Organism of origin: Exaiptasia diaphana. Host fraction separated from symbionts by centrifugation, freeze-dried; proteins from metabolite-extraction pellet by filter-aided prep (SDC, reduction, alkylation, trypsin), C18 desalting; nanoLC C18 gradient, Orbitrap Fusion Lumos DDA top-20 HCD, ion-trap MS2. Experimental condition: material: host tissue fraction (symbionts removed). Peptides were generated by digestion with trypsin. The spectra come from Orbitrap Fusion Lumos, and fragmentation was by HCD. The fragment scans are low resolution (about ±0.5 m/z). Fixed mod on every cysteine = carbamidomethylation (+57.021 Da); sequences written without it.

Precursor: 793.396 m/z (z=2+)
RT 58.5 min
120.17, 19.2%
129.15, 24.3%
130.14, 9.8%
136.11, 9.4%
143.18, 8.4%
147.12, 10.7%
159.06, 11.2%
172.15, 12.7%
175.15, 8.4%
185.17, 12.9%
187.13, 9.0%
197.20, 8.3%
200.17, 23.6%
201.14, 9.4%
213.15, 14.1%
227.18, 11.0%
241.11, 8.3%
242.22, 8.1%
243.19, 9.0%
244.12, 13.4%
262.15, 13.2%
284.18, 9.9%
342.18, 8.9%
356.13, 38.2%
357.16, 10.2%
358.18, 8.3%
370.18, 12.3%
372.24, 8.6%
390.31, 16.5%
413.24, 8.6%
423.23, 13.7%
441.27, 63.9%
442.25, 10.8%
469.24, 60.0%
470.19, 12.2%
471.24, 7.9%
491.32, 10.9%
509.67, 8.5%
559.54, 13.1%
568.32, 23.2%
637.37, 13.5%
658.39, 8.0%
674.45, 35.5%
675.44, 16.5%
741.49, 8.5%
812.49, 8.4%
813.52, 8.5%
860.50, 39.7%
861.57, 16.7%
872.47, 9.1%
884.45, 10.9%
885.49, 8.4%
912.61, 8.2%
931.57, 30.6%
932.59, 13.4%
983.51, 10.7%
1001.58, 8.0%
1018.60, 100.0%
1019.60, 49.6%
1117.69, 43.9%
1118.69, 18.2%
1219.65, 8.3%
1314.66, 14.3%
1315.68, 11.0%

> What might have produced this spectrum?
[Gln->pyro-Glu]-QDEIVSAWGNLKDK
ID confidence: 0.99
Not ruled out: none

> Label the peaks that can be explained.
y9 (1018.60); a4 (441.27); b4 (469.24); y9 13C (1019.60); y10 (1117.69); y7 (860.50); b3 (356.13); y6 (674.45); y8 (931.57); y1-H2O (129.15); b5 (568.32); y10 13C (1118.69); y7 13C (861.57); y3 (390.31); y6 13C (675.44); b6-H2O (637.37); y8 13C (932.59); y2 (262.15); y10 2+ (559.54); b4 13C (470.19); Imm-W (159.06); b2 (227.18); a8 (884.45); y1 (147.12); b3 13C (357.16); y3-H2O (372.24); b8 (912.61); y9-NH3 (1001.58)